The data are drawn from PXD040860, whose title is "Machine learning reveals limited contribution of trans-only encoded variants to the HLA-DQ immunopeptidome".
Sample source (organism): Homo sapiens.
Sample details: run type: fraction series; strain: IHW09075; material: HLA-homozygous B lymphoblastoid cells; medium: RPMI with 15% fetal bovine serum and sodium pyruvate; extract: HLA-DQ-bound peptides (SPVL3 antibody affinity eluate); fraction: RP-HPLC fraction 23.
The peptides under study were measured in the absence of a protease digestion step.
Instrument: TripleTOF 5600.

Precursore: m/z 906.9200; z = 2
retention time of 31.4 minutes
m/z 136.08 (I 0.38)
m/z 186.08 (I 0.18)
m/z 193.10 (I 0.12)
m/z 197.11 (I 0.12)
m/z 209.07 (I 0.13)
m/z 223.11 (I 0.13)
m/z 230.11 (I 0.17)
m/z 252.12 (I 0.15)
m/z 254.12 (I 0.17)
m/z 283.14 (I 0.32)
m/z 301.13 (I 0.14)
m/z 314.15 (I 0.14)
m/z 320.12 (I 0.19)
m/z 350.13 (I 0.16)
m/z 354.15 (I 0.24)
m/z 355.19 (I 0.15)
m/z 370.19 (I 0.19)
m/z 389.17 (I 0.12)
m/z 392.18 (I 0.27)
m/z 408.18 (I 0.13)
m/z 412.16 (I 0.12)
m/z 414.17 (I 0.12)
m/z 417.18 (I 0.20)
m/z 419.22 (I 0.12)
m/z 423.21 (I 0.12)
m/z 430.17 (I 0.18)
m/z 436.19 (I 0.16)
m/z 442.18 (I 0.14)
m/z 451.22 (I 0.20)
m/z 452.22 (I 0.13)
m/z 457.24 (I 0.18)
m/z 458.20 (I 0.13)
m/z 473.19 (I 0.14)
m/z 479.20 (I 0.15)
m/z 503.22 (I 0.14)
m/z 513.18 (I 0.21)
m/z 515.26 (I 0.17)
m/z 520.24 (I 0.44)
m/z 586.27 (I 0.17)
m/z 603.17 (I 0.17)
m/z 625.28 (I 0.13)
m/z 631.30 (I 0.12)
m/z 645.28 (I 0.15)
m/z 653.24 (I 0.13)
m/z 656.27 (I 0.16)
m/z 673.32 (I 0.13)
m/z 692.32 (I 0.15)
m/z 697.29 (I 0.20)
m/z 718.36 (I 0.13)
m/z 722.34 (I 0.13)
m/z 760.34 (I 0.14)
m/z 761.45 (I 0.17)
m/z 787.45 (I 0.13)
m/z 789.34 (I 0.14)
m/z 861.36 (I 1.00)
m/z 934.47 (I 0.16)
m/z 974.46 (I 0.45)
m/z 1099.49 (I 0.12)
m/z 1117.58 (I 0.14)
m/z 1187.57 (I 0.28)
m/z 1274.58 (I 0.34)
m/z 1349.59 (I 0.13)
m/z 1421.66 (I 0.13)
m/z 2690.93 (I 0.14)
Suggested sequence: DLYFSNVLPEDTRED
Assignment confidence: probable, 90%
Molecular formula: C79H117N19O30
Calculated monoisotopic mass: 1811.8214 Da
Precursor error: +2.2 ppm
Intensity explained: 30%
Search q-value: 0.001
Protein match: Neuronal cell adhesion molecule (NRCAM, Q92823)
Protein positions: 201-215
Organism: Homo sapiens
Order taken from the database: D1-Y3, N6-V7, P9-D11, T12-D15
Annotated peaks:
- Y immonium, 136.08
- b3, 392.18
- y4-NH3, 503.22
- y4, 520.24
- y7, 861.36
- b8-H2O, 934.47
- y8, 974.46
- y10, 1187.57
- y11, 1274.58
- y12, 1421.66